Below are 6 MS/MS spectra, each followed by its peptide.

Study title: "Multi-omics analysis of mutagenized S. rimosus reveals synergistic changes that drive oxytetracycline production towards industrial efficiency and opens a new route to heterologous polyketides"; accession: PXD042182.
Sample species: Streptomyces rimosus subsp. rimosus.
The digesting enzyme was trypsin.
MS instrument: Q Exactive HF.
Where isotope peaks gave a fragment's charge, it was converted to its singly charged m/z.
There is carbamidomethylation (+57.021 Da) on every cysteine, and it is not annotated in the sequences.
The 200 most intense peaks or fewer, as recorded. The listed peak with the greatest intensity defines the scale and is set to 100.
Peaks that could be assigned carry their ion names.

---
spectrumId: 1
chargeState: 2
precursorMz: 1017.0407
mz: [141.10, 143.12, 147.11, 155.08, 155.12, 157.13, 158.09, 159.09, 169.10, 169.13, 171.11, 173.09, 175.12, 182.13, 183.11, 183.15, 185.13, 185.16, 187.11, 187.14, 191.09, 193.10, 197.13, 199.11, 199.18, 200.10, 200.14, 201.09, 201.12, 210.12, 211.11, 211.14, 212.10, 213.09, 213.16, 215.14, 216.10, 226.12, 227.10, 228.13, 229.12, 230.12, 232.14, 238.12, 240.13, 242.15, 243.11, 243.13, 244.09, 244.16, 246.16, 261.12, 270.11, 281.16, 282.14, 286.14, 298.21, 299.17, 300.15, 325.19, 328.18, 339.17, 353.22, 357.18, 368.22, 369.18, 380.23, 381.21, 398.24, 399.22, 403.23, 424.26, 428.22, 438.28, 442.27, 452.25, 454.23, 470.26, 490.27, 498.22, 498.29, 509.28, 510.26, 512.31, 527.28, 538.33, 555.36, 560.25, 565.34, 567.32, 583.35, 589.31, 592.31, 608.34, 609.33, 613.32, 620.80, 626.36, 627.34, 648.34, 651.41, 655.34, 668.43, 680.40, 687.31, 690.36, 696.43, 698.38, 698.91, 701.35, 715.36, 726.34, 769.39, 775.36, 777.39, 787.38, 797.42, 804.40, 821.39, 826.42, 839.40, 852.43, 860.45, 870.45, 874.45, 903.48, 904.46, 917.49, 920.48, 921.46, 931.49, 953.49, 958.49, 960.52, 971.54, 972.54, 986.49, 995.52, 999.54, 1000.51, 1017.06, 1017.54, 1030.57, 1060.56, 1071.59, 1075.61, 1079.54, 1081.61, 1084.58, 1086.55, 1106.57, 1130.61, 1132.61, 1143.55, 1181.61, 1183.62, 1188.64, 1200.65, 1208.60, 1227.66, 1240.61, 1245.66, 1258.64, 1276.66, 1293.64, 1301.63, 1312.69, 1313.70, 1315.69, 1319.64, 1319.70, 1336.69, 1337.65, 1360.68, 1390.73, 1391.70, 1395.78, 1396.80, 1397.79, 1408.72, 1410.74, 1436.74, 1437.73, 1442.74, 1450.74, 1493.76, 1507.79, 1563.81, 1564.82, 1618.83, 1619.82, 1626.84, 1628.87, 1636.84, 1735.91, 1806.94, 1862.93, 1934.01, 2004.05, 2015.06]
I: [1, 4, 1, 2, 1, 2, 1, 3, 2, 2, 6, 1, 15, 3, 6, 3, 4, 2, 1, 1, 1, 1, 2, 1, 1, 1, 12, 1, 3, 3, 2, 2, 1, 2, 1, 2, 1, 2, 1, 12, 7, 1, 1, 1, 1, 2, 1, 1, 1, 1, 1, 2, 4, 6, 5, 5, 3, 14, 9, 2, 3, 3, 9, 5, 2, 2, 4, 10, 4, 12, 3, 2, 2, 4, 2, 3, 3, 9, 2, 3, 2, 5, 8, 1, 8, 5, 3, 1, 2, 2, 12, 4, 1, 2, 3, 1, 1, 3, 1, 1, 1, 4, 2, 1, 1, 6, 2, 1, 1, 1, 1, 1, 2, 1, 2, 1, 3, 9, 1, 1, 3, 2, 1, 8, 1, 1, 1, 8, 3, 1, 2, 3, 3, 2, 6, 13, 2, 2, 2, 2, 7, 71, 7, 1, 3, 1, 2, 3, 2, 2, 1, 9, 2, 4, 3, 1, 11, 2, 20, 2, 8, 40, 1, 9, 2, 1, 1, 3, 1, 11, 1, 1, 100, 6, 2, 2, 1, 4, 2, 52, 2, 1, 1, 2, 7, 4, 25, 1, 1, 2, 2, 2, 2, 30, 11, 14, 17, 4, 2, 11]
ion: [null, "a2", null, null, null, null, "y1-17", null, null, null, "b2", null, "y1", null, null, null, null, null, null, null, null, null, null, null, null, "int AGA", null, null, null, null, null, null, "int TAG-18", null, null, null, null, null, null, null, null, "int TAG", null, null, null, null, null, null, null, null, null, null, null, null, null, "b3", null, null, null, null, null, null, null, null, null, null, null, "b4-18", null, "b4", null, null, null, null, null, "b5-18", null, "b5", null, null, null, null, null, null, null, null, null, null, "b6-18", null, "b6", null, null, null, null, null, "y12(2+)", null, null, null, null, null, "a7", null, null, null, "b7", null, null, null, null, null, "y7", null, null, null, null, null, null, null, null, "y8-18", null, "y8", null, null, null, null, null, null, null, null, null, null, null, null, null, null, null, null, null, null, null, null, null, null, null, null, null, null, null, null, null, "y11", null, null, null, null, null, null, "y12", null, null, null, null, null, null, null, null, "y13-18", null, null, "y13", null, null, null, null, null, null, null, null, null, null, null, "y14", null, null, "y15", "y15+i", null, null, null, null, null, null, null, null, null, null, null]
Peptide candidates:
#1 GLDLALLPPGTDTAGAFFTR, almost certain

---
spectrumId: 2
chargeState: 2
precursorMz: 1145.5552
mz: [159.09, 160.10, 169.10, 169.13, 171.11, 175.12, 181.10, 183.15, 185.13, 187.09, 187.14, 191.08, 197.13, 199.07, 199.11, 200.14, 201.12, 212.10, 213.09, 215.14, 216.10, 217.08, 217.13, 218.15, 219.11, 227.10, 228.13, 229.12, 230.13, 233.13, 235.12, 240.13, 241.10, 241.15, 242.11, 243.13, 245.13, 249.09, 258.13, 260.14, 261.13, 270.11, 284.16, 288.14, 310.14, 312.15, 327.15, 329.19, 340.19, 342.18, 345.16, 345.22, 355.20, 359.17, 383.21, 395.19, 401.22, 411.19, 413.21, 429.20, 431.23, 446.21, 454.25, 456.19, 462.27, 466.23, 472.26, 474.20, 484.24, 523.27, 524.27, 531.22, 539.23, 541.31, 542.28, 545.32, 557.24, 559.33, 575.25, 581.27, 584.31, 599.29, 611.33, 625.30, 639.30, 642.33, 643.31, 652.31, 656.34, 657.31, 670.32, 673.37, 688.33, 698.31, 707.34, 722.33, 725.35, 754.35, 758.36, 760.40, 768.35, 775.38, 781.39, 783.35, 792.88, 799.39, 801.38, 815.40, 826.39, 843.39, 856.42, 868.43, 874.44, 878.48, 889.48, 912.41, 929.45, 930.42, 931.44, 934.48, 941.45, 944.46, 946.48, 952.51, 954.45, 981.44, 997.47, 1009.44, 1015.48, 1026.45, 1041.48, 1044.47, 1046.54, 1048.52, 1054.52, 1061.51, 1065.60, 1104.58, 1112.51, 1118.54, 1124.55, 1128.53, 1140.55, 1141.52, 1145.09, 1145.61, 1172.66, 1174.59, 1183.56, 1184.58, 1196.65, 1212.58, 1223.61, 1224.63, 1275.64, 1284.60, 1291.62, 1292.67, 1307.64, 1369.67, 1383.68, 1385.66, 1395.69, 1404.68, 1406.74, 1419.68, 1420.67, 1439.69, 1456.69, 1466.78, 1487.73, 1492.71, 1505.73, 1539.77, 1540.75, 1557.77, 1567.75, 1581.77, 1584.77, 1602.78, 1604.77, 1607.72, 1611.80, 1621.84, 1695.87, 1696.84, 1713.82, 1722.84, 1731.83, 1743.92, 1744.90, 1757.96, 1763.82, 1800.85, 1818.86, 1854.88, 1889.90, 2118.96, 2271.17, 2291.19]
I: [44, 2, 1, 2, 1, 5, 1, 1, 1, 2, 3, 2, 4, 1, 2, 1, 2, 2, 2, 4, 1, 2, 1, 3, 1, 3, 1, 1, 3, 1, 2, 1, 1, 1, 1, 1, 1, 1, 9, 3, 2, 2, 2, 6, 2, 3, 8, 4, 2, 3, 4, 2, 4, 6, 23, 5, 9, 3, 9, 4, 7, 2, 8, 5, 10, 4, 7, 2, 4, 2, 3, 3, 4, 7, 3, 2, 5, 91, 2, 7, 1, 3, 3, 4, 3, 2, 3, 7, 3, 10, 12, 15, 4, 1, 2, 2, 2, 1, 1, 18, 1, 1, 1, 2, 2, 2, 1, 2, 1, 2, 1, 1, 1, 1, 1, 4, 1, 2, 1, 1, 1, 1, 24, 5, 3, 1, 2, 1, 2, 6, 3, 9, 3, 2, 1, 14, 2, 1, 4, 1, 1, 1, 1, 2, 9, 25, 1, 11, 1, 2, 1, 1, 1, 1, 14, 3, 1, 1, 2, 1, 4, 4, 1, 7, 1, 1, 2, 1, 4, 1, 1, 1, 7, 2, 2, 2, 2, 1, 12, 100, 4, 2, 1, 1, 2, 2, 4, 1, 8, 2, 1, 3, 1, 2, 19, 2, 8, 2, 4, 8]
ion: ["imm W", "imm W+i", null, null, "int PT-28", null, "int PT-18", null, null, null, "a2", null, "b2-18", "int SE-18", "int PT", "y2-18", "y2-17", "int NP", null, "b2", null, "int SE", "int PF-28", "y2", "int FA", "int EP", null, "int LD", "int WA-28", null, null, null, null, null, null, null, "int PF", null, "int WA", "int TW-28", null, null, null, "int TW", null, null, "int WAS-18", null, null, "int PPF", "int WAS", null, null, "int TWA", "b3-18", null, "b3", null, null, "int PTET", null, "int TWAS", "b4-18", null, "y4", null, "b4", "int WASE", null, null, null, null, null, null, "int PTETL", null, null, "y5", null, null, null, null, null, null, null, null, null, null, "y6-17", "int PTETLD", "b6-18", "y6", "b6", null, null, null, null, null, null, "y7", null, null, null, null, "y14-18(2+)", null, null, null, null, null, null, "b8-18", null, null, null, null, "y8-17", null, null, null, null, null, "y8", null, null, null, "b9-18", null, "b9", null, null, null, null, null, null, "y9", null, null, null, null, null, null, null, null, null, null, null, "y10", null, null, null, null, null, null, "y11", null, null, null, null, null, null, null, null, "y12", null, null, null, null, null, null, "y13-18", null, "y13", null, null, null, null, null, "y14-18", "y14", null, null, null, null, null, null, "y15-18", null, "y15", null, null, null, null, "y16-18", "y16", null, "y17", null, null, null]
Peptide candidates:
#1 LTWASEPTETLDWSNPPFAK, almost certain

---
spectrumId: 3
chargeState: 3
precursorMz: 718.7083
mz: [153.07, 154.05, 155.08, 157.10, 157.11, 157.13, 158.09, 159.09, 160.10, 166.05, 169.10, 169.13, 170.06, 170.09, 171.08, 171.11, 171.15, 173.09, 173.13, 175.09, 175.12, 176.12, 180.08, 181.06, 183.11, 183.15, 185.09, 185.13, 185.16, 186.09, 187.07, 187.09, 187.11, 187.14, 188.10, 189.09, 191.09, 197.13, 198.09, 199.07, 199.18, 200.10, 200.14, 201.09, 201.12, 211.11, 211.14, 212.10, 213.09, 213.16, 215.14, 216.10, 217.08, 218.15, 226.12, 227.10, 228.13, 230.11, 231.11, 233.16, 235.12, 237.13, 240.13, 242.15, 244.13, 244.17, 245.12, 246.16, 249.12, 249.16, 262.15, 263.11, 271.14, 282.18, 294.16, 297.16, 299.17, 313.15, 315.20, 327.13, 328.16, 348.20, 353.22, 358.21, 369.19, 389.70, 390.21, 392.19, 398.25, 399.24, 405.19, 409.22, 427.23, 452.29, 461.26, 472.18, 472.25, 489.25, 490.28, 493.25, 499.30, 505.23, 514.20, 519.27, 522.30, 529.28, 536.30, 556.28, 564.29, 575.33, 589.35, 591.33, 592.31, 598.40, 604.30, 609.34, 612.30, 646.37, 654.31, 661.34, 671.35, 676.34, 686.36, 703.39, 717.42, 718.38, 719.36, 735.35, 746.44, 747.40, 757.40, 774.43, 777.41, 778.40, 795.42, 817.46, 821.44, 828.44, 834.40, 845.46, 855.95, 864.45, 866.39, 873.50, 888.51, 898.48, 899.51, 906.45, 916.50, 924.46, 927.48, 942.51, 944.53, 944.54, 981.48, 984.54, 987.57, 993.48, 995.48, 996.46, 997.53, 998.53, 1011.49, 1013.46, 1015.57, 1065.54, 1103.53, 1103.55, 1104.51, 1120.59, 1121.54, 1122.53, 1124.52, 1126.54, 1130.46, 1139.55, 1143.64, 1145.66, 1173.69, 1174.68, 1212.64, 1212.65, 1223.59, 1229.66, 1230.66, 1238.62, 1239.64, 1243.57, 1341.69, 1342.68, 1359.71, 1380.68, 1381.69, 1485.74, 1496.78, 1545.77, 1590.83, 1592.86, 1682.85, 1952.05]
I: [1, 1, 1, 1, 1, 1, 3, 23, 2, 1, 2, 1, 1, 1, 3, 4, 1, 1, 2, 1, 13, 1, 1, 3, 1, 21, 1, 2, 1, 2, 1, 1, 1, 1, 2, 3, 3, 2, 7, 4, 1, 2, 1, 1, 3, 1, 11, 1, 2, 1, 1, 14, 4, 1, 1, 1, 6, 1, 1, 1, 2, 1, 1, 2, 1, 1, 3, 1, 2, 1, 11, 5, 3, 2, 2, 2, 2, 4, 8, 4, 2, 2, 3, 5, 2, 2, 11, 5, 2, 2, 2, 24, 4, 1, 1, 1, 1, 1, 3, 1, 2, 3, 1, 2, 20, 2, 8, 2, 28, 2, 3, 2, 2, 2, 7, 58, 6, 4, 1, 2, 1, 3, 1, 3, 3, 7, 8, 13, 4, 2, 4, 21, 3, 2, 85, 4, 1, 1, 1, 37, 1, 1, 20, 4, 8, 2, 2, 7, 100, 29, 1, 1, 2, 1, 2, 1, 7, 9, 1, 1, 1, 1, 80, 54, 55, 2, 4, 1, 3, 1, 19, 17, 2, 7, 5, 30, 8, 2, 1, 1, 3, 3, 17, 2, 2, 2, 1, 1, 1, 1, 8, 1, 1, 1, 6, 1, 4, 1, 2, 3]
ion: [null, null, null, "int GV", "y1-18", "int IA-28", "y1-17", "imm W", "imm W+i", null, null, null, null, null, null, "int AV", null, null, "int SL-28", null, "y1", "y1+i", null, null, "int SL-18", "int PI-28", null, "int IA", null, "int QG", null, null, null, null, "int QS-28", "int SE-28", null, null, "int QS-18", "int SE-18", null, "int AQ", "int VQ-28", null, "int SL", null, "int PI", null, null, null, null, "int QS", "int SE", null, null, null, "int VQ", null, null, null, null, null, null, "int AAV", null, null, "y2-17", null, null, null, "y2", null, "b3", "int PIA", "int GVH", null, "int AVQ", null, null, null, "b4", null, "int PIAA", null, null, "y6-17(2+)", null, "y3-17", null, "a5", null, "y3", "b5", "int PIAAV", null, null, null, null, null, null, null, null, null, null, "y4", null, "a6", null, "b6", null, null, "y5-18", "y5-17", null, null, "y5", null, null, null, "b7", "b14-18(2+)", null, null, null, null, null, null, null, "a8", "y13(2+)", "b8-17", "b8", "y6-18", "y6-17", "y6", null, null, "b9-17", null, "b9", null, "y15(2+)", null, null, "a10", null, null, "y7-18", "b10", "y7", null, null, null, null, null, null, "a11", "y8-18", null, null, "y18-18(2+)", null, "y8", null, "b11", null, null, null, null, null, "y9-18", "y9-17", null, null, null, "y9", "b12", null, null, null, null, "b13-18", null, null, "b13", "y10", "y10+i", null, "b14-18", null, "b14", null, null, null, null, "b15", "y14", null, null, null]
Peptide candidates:
#1 AAQGVHPIAAVQSEWSLFSR, almost certain

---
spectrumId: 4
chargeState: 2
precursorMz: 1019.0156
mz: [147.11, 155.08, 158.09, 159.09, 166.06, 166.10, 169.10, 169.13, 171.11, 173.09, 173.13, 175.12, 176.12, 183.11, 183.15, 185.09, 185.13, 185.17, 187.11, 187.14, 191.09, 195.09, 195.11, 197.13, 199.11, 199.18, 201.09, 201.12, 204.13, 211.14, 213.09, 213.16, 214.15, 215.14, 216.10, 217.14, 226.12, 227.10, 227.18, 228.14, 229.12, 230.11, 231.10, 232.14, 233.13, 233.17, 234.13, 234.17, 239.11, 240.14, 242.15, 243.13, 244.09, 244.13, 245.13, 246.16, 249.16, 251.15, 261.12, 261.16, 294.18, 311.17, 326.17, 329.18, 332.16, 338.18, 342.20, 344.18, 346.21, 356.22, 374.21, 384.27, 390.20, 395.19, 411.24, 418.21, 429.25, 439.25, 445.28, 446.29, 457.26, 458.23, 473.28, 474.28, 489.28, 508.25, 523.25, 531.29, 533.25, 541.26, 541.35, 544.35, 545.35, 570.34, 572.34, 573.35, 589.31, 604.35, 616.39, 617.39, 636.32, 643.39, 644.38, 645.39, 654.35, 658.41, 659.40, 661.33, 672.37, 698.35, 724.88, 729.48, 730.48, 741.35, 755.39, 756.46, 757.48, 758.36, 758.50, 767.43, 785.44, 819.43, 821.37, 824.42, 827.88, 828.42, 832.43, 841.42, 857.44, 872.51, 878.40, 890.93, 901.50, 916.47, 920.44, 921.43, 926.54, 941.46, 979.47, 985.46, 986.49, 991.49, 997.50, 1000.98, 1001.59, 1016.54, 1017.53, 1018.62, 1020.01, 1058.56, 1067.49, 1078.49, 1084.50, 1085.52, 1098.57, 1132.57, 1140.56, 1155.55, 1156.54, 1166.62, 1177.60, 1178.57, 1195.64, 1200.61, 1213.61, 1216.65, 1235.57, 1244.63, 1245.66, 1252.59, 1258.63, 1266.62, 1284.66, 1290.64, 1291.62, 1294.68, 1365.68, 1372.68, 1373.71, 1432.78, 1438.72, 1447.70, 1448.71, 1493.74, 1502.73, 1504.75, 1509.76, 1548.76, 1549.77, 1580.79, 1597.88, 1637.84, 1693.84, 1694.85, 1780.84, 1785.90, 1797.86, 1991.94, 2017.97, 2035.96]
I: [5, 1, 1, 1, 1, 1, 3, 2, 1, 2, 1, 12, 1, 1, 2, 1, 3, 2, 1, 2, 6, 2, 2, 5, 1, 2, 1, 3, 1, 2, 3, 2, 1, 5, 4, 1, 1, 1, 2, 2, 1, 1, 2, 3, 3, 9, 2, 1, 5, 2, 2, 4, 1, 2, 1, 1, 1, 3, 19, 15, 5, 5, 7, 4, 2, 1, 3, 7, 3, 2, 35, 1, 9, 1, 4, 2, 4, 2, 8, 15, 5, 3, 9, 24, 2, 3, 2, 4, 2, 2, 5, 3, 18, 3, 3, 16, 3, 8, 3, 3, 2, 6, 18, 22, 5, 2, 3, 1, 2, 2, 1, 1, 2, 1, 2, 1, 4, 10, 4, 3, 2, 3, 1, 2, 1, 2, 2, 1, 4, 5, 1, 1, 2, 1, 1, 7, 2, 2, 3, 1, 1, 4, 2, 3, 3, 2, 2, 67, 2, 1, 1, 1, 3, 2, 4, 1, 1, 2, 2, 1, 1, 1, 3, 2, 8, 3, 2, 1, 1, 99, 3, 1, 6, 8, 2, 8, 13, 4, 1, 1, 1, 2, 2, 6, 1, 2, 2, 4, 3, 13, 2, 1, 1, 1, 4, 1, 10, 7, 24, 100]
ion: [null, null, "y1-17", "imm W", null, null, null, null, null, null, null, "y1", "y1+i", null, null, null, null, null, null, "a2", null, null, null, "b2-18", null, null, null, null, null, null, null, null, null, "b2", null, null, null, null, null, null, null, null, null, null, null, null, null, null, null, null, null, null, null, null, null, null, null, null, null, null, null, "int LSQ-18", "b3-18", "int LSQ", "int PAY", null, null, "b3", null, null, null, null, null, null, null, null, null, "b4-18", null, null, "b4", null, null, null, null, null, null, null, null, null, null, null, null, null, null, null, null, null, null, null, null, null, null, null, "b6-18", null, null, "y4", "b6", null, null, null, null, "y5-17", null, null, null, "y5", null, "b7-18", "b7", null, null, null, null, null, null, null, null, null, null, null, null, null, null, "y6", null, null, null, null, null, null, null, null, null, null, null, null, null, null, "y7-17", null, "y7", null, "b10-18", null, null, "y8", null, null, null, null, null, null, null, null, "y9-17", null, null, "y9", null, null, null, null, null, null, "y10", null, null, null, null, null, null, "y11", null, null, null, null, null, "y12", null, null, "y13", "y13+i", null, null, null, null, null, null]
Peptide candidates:
#1 LTELSQLPAYYPYWHR, almost certain

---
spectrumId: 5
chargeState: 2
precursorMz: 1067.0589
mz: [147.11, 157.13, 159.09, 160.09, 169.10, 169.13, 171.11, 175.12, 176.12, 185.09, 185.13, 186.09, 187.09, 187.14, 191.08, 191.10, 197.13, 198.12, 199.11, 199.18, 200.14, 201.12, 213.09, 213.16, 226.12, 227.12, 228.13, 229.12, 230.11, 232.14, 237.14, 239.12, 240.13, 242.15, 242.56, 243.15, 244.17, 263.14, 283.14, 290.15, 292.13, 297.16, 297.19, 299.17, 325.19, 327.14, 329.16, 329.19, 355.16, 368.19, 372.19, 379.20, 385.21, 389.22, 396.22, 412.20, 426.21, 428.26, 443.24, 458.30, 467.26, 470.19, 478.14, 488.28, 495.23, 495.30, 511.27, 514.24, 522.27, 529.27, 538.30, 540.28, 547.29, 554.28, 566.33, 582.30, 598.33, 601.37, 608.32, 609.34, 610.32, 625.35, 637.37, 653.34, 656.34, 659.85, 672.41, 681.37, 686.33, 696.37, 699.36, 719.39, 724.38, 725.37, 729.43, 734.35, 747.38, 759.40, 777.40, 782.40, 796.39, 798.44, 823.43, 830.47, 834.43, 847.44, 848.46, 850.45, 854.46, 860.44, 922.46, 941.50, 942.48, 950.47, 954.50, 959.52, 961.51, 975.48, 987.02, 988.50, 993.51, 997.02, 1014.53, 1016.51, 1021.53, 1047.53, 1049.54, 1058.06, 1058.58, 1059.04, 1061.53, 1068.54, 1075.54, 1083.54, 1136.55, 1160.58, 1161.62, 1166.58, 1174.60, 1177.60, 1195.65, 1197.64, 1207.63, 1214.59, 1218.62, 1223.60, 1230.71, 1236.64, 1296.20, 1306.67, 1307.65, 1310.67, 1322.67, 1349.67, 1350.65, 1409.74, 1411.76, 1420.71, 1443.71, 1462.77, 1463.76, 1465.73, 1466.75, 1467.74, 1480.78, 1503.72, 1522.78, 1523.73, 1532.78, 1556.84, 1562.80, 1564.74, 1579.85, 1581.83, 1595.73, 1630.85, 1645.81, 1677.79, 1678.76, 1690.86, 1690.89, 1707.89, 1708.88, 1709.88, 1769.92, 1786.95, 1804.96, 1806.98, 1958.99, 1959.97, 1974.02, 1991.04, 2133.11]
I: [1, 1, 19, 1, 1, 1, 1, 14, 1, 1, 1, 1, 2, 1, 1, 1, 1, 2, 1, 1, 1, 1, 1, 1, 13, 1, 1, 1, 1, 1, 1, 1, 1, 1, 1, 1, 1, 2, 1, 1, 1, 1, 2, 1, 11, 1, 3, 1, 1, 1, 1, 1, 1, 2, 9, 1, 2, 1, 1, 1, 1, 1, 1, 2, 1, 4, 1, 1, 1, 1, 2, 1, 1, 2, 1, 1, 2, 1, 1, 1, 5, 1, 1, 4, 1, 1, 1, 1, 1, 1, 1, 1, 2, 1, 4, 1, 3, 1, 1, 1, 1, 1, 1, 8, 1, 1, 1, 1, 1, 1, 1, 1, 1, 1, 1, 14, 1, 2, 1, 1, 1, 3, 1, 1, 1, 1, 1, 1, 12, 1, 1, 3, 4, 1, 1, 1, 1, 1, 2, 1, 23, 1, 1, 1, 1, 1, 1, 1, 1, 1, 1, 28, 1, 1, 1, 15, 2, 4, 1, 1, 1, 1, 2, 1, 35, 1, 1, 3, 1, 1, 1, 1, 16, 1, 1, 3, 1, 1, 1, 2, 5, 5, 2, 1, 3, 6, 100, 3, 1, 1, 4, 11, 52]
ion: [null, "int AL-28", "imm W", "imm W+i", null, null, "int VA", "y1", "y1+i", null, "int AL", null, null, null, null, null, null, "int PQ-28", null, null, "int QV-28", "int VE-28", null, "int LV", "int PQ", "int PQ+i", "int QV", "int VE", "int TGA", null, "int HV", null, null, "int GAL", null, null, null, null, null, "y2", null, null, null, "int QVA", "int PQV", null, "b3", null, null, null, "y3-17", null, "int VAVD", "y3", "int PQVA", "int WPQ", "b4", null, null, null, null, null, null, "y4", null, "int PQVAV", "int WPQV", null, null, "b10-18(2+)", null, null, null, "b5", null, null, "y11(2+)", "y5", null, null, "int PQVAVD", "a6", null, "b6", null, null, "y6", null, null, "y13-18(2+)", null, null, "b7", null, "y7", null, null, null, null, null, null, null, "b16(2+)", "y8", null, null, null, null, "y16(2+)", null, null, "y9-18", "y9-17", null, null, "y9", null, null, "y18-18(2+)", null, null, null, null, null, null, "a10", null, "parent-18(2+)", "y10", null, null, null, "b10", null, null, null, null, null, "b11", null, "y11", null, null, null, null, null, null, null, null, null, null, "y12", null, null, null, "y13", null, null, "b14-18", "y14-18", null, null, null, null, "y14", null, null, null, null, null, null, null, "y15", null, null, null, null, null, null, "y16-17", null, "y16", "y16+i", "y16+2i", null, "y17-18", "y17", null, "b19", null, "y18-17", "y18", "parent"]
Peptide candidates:
#1 AAWPQVAVDHVETGALVVDR, almost certain

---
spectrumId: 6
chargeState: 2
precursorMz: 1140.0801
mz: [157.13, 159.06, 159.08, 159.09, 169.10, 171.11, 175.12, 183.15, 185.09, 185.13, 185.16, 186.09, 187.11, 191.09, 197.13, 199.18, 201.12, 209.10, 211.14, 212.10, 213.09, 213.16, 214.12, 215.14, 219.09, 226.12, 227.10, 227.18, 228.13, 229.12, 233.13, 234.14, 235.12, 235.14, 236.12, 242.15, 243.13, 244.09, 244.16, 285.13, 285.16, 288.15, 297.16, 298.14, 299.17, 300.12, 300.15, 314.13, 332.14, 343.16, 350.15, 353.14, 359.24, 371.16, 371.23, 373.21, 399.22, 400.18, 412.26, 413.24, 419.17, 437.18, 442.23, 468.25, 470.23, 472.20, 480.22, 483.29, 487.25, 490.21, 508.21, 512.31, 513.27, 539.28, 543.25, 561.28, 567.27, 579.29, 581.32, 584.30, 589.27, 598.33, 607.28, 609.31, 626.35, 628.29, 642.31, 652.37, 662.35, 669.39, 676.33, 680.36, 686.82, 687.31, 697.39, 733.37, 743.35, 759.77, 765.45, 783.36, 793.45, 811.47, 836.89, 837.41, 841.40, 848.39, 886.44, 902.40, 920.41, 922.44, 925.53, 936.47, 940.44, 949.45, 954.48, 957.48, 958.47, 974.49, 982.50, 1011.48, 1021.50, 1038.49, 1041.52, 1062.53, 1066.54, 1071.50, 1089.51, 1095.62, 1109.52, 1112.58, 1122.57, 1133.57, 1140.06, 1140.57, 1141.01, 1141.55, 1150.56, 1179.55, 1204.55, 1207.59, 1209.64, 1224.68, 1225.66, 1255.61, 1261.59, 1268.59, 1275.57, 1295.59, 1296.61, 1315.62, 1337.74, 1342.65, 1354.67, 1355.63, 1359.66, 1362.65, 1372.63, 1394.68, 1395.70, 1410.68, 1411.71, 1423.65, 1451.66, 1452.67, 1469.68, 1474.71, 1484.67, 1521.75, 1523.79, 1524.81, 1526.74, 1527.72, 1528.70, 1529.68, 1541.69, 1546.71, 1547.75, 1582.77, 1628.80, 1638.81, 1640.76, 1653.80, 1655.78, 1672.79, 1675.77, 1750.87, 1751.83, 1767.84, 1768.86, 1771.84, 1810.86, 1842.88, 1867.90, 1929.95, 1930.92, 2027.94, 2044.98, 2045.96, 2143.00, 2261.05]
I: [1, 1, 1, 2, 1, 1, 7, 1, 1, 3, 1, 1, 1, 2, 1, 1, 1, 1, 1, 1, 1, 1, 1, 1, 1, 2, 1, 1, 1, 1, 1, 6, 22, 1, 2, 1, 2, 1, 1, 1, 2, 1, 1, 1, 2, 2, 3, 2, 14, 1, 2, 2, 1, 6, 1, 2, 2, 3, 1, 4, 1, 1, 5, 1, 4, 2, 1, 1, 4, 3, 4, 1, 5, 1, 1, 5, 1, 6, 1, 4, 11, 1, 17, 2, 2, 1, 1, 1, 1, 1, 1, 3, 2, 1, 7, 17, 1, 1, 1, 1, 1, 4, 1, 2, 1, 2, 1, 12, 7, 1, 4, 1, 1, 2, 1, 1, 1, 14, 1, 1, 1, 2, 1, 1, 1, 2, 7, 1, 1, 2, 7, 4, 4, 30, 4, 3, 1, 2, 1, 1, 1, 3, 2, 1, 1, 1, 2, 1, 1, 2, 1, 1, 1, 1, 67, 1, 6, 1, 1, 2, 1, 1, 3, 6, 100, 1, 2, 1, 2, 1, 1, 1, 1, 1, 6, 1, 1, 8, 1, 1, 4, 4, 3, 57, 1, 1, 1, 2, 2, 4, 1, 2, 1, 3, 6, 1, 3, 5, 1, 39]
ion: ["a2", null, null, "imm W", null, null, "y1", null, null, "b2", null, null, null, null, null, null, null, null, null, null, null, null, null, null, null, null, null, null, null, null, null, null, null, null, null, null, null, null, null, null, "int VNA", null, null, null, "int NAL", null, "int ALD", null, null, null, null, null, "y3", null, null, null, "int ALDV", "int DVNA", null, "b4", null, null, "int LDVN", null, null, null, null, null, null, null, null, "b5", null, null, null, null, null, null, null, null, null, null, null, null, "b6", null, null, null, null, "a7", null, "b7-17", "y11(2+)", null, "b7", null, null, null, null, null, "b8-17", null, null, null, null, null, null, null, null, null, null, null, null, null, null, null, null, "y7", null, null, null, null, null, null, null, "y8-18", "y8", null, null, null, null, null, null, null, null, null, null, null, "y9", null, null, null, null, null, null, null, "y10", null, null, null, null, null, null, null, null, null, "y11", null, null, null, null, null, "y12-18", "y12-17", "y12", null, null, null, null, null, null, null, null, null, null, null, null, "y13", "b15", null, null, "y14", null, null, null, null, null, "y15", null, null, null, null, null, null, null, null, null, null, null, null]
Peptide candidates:
#1 LALDVNALPPADDHWYEALR, almost certain